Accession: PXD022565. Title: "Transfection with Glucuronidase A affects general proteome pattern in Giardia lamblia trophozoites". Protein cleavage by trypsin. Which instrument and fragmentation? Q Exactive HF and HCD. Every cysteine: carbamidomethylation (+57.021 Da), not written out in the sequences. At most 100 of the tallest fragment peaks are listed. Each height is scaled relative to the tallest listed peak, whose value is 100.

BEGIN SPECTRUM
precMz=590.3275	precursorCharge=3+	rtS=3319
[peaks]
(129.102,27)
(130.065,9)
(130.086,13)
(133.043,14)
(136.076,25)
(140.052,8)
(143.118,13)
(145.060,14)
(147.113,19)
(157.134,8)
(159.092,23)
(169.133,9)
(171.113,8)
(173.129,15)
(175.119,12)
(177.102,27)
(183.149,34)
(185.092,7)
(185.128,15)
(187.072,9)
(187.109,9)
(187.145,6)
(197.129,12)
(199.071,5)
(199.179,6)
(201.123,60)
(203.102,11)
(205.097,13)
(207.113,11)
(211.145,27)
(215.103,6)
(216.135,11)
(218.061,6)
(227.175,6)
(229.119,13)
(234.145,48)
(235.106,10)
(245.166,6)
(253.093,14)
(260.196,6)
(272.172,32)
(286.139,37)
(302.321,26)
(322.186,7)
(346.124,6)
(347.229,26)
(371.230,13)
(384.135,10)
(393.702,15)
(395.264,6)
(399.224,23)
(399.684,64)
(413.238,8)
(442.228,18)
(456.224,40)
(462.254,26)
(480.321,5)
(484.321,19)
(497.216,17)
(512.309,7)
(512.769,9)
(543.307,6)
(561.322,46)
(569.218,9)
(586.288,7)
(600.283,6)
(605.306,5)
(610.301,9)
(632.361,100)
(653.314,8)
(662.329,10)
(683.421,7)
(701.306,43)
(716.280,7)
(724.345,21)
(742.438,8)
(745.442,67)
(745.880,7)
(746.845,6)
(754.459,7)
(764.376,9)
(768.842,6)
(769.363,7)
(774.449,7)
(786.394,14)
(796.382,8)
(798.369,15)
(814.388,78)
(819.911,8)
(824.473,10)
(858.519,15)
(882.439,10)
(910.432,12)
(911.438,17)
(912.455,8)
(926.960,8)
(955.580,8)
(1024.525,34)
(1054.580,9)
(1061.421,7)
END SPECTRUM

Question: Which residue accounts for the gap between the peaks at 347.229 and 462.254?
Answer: Here the gap is 115.025, a match for aspartate (D) with its residue mass of 115.027.

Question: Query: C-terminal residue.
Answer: Lysine (K)

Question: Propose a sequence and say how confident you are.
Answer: GFLMHDIPLLAVDISK
Conf.: very strong
Other contenders: -

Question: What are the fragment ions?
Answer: 129.102 y1-18 | 130.086 y1-17 | 147.113 y1 | 177.102 a2 | 205.097 b2 | 216.135 y2-18 | 234.145 y2 | 347.229 y3 | 384.135 internal MHD | 395.264 internal PLLA | 456.224 b8^2+ | 462.254 y4 | 497.216 internal LMHD | 512.769 b9^2+ | 543.307 y5-18 | 561.322 y5 | 632.361 y6 | 701.306 b6 | 745.442 y7 | 786.394 a7 | 796.382 b7-18 | 814.388 b7 | 858.519 y8 | 911.438 b8 | 955.580 y9 | 1024.525 b9
Likely interfering peptide: TSPLTLAESLAAQPVLR, 3+, precursor 589.67. Ions: 175.119 y1 | 286.139 b3 | 399.224 b4 | 484.321 y4 | 683.421 y6 | 754.459 y7